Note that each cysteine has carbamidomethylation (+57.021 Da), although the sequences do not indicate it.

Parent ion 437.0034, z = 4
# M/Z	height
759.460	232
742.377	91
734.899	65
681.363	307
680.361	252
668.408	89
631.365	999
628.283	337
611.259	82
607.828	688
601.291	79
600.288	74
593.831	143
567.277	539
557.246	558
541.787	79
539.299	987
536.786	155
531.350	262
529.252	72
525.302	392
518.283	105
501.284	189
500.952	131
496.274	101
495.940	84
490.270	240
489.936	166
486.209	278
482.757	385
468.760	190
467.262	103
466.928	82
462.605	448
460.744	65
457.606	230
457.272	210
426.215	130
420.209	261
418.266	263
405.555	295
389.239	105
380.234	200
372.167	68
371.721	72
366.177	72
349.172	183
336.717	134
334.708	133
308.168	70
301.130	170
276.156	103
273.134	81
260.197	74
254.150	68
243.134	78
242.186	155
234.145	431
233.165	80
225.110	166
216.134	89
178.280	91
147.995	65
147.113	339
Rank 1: RNHRGETLLHIASIK
Posterior probability: 99%
Alternative assignments: none found
Calculated monoisotopic mass: 1743.9856 Da
Error: -0.7 ppm
Matched intensity: 31%
Interpreted peaks:
147.11 y(1)
242.19 y(2)-18
260.20 y(2)
334.71 y(6)^2
405.56 b(10)^3
418.27 y(4)
426.22 b(7)^2
466.93 b(12)^3
467.26 b(12)^3 iso1
482.76 b(8)^2
495.94 b(13)^3
496.27 b(13)^3 iso1
531.35 y(5)
539.30 b(9)^2
607.83 b(10)^2
668.41 y(6)

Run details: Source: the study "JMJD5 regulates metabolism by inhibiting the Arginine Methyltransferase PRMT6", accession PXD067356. Organisms in this study: Homo sapiens and Mus musculus. Sample details: genotype: JMJD5 catalytically dead mutant. The digesting enzyme was trypsin. Instrument and fragmentation method: Orbitrap Fusion Lumos, HCD.